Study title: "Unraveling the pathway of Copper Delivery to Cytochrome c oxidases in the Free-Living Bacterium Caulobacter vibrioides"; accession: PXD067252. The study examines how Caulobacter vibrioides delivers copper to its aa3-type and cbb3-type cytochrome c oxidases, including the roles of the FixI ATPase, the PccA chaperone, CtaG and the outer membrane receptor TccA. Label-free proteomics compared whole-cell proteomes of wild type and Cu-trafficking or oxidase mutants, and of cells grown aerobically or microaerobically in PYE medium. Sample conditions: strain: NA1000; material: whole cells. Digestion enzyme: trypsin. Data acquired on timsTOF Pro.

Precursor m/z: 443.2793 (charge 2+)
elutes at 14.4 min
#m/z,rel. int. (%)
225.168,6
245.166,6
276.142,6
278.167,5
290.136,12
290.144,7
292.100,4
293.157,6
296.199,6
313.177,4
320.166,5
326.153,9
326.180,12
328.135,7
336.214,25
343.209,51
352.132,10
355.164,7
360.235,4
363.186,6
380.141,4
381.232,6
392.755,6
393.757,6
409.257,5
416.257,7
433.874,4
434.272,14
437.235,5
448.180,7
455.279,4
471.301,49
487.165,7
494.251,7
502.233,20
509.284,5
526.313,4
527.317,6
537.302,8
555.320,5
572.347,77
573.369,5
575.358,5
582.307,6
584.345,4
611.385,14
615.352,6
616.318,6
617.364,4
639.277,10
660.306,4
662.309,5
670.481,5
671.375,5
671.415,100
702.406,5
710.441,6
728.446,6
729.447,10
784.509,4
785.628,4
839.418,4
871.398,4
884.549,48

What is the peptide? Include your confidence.
TLVTKPAR
Confidence in the match: confident, 99%

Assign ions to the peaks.
671.42 is y6 | 572.35 is y5 | 343.21 is y3 | 471.30 is y4 | 336.21 is y6^2 | 434.27 is precursor-H2O^2 | 326.18 is y3-NH3 | 296.20 is b3-H2O | 392.76 is y7^2 | 278.17 is y5-NH3^2 | 555.32 is y5-NH3 | 526.31 is b5-NH3 | 784.51 is y7

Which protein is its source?
NYN domain protein (CCNA_01619, A0A0H3C8E5), residues 75 to 82.

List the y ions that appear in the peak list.
y3, y4, y5, y6 and y7.